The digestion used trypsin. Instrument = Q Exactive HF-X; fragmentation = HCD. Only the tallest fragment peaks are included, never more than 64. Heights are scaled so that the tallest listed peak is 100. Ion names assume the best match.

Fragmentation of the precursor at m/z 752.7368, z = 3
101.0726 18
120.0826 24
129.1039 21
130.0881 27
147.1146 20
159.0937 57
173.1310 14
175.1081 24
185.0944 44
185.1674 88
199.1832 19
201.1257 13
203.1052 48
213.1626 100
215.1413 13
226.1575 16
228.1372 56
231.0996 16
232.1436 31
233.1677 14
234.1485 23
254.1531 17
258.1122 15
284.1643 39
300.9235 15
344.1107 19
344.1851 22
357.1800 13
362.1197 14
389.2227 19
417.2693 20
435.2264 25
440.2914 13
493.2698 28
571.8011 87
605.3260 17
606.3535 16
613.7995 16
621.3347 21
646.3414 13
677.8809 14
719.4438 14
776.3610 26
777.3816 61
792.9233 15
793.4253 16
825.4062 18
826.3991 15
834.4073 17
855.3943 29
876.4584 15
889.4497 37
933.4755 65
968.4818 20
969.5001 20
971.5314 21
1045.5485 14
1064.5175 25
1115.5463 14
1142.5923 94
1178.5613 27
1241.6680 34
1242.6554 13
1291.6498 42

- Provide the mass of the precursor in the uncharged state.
  2255.189 Da. Working: subtract the proton mass 1.00728 from the m/z, then multiply by 3.

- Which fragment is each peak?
  101.0726 = Q immonium, 129.1039 = y1-H2O, 130.0881 = y1-NH3, 147.1146 = y1, 175.1081 = a2, 185.0944 = b2-H2O, 203.1052 = b2, 234.1485 = y2, 284.1643 = b3-H2O, 344.1851 = internal-ELT, 357.1800 = internal-VQE, 493.2698 = y5, 571.8011 = y11^2, 606.3535 = y6, 621.3347 = y12^2, 677.8809 = y13^2, 719.4438 = y7, 792.9233 = y15^2, 793.4253 = y15^2 isotope, 969.5001 = y18-NH3^2, 971.5314 = y9, 1142.5923 = y11, 1241.6680 = y12

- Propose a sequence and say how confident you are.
  TTVQELTEIVGNN[Deamidated]HIITSASK
Conf.: probable
Alternative assignments: TTVQELTEIVGN[Deamidated]NHIITSASK - outside chance
The peaks do not settle the modification site.